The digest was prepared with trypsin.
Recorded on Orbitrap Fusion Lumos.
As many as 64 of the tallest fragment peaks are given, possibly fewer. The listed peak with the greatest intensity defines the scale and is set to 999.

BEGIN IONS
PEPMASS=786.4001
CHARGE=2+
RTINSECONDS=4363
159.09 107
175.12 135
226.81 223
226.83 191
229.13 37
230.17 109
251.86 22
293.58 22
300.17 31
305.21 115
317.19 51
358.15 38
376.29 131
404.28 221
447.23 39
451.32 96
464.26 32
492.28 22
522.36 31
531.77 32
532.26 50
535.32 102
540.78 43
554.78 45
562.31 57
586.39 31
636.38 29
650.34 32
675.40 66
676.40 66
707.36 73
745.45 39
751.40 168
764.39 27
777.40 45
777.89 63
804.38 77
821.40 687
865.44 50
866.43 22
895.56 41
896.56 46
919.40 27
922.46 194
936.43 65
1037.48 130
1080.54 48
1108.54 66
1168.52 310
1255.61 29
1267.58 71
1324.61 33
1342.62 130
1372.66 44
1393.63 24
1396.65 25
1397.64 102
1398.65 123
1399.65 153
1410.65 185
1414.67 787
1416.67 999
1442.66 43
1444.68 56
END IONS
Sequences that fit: {"[TMTpro]-VMTDNGWFAAR": 0.99}
Mods: a TMTpro tag on the N-terminus; Chemical formula: C64[13C]7H107N17[15N]2O19S; Mass error: -1.9 ppm; Cleavages seen: 9 of 10; Measured neutral mass: 1570.786 Da; Order not shown by the fragments: none
Fragment ions: 159.09 [Imm-W], 175.12 [y1], 229.13 [y2-NH3], 300.17 [y3-NH3], 305.21 [tag ion], 317.19 [y3], 358.15 [internal NGW], 376.29 [a1], 404.28 [b1], 447.23 [y4-NH3], 464.26 [y4], 535.32 [b2], 650.34 [y5], 707.36 [y6], 751.40 [b4], 777.89 [precursor-NH3^2], 804.38 [y7-NH3], 821.40 [y7], 865.44 [b5], 919.40 [y8-NH3], 922.46 [b6], 936.43 [y8], 1037.48 [y9], 1080.54 [a7], 1108.54 [b7], 1168.52 [y10], 1255.61 [b8]